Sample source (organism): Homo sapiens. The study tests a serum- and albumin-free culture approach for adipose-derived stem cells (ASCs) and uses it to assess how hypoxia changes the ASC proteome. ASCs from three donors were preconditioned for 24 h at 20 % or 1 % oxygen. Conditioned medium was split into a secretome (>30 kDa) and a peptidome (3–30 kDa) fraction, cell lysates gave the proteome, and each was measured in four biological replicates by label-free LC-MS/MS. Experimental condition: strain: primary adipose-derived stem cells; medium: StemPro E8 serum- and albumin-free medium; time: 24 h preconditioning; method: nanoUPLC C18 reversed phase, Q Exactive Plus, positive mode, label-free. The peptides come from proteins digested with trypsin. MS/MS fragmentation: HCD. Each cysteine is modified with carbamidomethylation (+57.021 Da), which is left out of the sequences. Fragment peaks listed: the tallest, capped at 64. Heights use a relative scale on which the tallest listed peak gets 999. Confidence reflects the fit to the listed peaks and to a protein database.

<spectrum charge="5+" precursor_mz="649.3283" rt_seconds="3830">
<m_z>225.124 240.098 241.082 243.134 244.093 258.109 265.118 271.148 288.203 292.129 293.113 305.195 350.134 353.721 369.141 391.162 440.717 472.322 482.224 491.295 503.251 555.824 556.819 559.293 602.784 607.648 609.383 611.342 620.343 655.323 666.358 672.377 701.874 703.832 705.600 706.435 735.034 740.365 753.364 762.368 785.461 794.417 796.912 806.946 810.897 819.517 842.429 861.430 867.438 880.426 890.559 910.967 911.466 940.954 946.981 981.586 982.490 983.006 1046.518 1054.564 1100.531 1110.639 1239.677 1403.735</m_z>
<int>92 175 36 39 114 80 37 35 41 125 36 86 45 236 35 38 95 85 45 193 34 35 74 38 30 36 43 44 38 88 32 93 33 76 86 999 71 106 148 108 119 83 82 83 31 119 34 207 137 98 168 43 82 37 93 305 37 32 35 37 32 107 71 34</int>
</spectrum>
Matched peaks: y7^2 (440.72) | b8-NH3^2 (503.25) | y15^3 (607.65) | y5 (655.32) | y12^2 (740.37) | y13^2 (796.91) | y14^2 (861.43) | y7 (880.43) | y15^2 (910.97) | y15^2 isotope (911.47) | b18^2 (1046.52)
ID: HRTQKEIEQ[Deamidated]EAAVELSQLRDPQHDLDR
Reliability: 40%
Alternative assignments: HRTQ[Deamidated]KEIEQEAAVELSQLRDPQHDLDR (30%); HRTQKEIEQEAAVELSQLRDPQHDLDR with an M+1 precursor (15%)
Protein match: Cytochrome b-c1 complex subunit Rieske, mitochondrial (UQCRFS1, P47985) | Measured neutral mass: 3241.605 Da